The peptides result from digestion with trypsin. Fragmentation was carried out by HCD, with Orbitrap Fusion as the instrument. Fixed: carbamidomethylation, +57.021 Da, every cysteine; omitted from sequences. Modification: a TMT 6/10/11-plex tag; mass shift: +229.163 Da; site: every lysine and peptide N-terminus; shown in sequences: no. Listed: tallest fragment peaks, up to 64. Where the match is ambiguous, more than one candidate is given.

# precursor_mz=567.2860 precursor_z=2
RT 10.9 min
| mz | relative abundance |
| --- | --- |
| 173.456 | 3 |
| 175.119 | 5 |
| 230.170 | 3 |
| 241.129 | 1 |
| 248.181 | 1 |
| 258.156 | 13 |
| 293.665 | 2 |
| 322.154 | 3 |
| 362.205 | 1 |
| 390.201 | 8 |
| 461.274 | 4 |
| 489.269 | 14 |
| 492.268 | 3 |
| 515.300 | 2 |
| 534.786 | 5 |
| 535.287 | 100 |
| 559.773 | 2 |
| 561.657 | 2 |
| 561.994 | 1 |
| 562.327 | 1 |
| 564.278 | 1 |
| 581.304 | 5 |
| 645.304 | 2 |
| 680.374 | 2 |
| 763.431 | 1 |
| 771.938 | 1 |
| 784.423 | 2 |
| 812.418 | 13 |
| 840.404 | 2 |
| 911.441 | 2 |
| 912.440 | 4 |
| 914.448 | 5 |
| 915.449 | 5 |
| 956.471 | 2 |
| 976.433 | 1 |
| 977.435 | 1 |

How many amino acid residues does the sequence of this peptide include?
7 amino acid residues.

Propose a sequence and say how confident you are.
CVPPEM[+15.9949]R
Match probability: 0.98

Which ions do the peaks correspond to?
- 175.119: y1
- 322.154: y2
- 645.304: y5
- 390.201: b1
- 489.269: b2
- 812.418: b5
- 258.156: y2-CH4SO
- 581.304: y5-CH4SO
- 680.374: y6-CH4SO
- 362.205: a1
- 461.274: a2
- 784.423: a5
- 535.287: prec-CH4SO^2
- 230.170: whole tag

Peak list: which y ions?
y1, y2 and y5.

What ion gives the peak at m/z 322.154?
m/z 322.154 is labelled y2, which refers to the last 2 residues (MR), charge 1+.

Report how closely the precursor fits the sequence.
Theoretical m/z = 567.2859, thus error = +0.2 ppm.